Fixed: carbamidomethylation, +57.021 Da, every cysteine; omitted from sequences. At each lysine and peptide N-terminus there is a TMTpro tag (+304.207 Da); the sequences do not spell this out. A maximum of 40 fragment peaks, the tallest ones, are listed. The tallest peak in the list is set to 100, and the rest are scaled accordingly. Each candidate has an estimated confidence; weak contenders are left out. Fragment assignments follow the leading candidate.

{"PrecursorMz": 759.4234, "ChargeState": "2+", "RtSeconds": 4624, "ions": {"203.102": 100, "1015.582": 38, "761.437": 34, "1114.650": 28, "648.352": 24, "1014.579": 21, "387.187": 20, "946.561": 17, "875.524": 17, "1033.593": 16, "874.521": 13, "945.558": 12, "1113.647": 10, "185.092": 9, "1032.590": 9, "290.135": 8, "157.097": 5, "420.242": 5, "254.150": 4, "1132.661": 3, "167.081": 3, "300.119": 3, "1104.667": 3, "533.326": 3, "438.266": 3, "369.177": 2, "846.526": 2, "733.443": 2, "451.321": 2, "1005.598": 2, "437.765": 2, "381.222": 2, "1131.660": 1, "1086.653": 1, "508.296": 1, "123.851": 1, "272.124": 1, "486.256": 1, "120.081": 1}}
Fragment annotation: y2 at 203.102 | y3 at 290.135 | y4 at 387.187 | y5 at 486.256 | b1 at 420.242 | b2 at 533.326 | b3 at 648.352 | b4 at 761.437 | b5 at 874.521 | b6 at 945.558 | b7 at 1032.590 | b8 at 1131.660 | y2-H2O at 185.092 | y3-H2O at 272.124 | y4-H2O at 369.177 | b7-H2O at 1014.579 | b8-H2O at 1113.647 | a4 at 733.443 | a5 at 846.526
Putative peptide: DLDLLASVPSPS
Conf.: secure
Other candidates: none
Chemical formula: C61[13C]7H113N13[15N]2O23; Monoisotopic mass: 1516.8309 Da; Mass error: +0.9 ppm; Explained intensity: 65%; Cleavages seen: 10 of 11; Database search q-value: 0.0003; Source protein: Stromal membrane-associated protein 2 (Smap2, Q7TN29); Measured neutral mass: 1516.832 Da; Termini: one end was not made by the enzyme

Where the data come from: Organism(s): Mus musculus. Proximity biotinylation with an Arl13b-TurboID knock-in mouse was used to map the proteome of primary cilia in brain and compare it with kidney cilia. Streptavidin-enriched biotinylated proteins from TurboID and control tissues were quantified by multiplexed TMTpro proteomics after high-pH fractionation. Digestion enzyme: trypsin. The experiment used HCD for fragmentation.